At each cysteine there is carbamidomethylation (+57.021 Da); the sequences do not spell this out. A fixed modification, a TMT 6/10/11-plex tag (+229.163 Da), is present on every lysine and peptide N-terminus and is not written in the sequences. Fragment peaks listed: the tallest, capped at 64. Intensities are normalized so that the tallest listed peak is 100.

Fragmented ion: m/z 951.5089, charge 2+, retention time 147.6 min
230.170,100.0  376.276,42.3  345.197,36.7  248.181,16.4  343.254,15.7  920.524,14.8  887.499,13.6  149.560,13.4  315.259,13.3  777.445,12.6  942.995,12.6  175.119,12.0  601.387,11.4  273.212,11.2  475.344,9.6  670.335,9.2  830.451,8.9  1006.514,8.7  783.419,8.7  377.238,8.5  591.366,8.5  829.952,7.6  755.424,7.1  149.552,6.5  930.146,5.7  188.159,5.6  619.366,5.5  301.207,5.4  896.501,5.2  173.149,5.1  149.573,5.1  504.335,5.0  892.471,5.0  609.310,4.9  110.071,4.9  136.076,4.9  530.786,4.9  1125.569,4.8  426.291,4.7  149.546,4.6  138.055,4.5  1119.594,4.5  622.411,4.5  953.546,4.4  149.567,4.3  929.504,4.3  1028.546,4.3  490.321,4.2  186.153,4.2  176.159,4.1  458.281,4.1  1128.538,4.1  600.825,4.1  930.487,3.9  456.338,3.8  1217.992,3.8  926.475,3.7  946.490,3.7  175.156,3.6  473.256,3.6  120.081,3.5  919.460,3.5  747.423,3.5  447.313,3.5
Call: DPNNLLNDWSQK
Confidence in the match: 99%
Mass error: -0.9 ppm
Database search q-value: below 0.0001
Neutral mass: 1901.003 Da
Marked peaks:
230.170 → intact tag
376.276 → y1
345.197 → b1
777.445 → y4
942.995 → prec-NH3^2
670.335 → b4
1006.514 → y6
783.419 → b5
591.366 → y3
755.424 → a5
896.501 → b6
504.335 → y2
892.471 → y5
1125.569 → b8
1119.594 → y7

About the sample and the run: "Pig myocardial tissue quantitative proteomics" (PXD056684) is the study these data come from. Sample source (organism): Sus scrofa domesticus. The study asks how low cumulative doses of doxorubicin affect the myocardium of pigs with pre-existing left ventricular pressure overload from aortic banding. Sixteen pigs were split into control, doxorubicin, banding and banding plus doxorubicin groups, and the heart tissue was analysed by TMT10plex quantitative proteomics, with groups mixed within each multiplex run. Proteolytic enzyme: trypsin. Measured on Orbitrap Fusion (HCD).